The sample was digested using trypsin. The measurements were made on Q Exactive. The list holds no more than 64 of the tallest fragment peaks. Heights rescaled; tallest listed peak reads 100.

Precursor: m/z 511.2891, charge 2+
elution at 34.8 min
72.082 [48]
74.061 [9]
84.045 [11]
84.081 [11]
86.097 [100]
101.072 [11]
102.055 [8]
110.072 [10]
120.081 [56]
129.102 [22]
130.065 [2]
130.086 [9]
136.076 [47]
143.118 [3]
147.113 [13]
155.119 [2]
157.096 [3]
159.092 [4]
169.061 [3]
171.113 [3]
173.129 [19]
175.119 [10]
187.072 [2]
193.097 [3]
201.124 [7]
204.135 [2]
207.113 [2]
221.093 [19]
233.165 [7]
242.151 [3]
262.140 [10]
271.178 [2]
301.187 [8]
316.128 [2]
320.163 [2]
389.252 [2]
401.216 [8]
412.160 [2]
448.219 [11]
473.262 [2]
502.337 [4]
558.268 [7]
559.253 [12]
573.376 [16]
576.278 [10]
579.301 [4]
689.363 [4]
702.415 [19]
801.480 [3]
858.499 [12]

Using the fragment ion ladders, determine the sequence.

Taking the precursor at m/z 511.2891 with its charge of 2+, we get a neutral mass of 1020.564 Da.

For the y series, read from the C-terminus and start from water plus a proton (19.018):
y1 175.119: +156.101 = R
y3 389.252: +214.133 = a mass that would fit L/I + T
y4 502.337: +113.085 = L/I
y5 573.376: +71.039 = A
y6 702.415: +129.039 = E
y7 801.480: +99.065 = V
y8 858.499: +57.019 = G
Step from the final y ion to the whole peptide (MH+): 163.07 = Y

b ions read from the N-terminal end; the starting point is a proton (1.007):
b2 221.093: +220.086 = a mass that would fit G + Y
b3 320.163: +99.070 = V

Putting the steps together: YGVEAL[214.133]R. This is not a full sequence. Mass does not tell L from I, so L stands for either.

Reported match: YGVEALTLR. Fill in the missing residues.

- TL: calculated 214.132, observed 214.133
The peptide's calculated mass is 1020.560 Da.

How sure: very high
Assignments:
72.082 → immonium V
74.061 → immonium T
84.045 → immonium E-H2O
86.097 → immonium L/I
102.055 → immonium E
129.102 → internal GV-CO
136.076 → immonium Y
157.096 → internal GV
175.119 → y1
193.097 → a2
221.093 → b2
271.178 → y2-NH3
320.163 → b3
389.252 → y3
502.337 → y4
573.376 → y5
702.415 → y6
801.480 → y7
858.499 → y8